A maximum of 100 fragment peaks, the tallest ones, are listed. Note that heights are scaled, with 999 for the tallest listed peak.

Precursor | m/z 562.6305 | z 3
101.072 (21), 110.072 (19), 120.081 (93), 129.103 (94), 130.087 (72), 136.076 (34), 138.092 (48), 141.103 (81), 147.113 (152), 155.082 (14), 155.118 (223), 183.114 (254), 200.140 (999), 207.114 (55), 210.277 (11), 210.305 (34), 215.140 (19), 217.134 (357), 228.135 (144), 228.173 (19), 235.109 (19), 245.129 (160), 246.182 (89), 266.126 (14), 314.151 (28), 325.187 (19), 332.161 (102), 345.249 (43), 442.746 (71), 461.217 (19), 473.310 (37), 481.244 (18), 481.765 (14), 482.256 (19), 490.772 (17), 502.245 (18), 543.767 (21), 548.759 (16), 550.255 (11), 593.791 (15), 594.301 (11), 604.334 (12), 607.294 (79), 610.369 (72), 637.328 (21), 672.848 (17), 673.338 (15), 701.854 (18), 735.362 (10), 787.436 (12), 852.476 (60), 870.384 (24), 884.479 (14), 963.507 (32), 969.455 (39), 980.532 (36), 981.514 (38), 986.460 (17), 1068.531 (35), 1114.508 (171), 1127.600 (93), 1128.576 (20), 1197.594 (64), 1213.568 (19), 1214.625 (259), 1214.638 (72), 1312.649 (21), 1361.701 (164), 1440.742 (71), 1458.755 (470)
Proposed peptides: {"NLPFSFQNQHQVVK": 0.99}
PTMs: none | Chemical formula: C77H116N22O21 | Monoisotopic mass: 1684.8685 Da | Explained intensity: 73% | Bonds covered: 11 of 13 | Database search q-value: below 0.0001 | Neutral mass: 1684.870 Da | Stretches of unproven order: N1-L2, N8-Q9
Peaks accounted for: 147.113 [y1], 246.182 [y2], 345.249 [y3], 473.310 [y4], 610.369 [y5], 852.476 [y7], 980.532 [y8], 490.772 [y8 2+], 1127.600 [y9], 1214.625 [y10], 1361.701 [y11], 1458.755 [y12], 228.135 [b2], 325.187 [b3], 1213.568 [b10], 607.294 [b10 2+], 129.103 [y1-H2O], 130.087 [y1-NH3], 228.173 [y2-H2O], 963.507 [y8-NH3], 482.256 [y8-NH3 2+], 1197.594 [y10-NH3], 1440.742 [y12-H2O], 200.140 [a2], 207.114 [internal FS-CO], 217.134 [internal PF-CO], 235.109 [internal FS], 245.129 [internal PF], 266.126 [internal QH], 314.151 [internal PFS-H2O], 332.161 [internal PFS], 101.072 [imm. Q], 110.072 [imm. H], 120.081 [imm. F]

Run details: The sample was sourced from Bacillus subtilis subsp. subtilis str. 168. Sample conditions: strain: 168. Proteins were digested with trypsin. The experiment used Q Exactive as its mass spectrometer.